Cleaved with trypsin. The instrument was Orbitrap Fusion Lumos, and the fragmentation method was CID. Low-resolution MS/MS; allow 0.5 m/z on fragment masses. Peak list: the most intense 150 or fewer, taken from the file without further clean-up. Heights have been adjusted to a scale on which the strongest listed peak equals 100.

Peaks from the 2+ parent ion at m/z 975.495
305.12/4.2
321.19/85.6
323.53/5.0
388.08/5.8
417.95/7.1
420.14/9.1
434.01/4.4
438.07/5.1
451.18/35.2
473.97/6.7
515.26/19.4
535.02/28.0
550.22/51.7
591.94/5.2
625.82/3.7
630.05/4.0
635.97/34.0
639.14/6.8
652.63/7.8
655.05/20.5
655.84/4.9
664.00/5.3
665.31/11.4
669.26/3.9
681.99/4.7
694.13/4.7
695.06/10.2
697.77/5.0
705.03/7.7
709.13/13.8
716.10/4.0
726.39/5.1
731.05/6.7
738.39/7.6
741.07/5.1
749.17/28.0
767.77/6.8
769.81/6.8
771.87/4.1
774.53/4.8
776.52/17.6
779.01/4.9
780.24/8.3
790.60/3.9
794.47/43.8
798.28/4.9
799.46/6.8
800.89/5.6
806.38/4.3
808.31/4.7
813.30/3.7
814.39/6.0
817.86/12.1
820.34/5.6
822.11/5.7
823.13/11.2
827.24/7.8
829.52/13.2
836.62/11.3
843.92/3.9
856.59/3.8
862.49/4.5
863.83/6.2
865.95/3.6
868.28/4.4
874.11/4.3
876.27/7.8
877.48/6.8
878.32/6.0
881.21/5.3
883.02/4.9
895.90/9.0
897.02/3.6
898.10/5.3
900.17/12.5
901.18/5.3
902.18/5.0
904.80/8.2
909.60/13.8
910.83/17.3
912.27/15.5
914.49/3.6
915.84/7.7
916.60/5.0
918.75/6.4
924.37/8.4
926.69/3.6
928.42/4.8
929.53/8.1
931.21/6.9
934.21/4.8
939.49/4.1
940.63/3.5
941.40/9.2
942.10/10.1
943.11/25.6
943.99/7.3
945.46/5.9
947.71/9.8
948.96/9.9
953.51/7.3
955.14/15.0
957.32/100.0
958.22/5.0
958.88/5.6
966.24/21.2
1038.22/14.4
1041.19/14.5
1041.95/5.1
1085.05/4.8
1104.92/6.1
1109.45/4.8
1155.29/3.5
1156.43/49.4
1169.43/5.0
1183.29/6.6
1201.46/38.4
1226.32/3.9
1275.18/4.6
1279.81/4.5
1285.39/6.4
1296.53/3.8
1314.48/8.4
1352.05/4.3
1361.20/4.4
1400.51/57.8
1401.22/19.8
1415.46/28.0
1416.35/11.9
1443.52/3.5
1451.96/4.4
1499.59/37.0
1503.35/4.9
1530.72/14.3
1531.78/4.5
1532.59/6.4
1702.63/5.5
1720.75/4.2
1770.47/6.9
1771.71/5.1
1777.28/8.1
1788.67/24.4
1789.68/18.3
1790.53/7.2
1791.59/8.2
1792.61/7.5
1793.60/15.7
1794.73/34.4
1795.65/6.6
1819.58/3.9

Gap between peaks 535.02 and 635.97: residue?
The difference is 100.95, which corresponds to threonine (T), residue mass 101.05.

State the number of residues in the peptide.
11 amino acid residues.

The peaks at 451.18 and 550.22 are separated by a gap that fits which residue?
The two peaks differ by 99.04; this matches valine (V), residue mass 99.07.

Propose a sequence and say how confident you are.
(tmtpro)-DDTIYEDEDVK(tmtpro), probability 99%

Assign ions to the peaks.
451.18 = y1, 550.22 = y2, 665.31 = y3, 794.47 = y4, 1038.22 = y6, 1201.46 = y7, 1314.48 = y8, 1415.46 = y9, 1530.72 = y10, 420.14 = b1, 535.02 = b2, 635.97 = b3, 749.17 = b4, 912.27 = b5, 1041.19 = b6, 1156.43 = b7, 1285.39 = b8, 1400.51 = b9, 1499.59 = b10, 1296.53 = y8-18, 966.24 = precursor-18^2, 1416.35 = y9 13C, 1531.78 = y10 13C

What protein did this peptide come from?
Cytochrome b-c1 complex subunit 7 (UQCRB, P14927), residues 35 to 45.

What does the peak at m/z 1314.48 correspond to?
The ion y8 gives the peak at m/z 1314.48; it corresponds to the last 8 residues (IYEDEDVK), charge 1+.

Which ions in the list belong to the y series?
y1, y2, y3, y4, y6, y7, y8, y9 and y10.

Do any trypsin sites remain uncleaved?
Missed cleavages: none.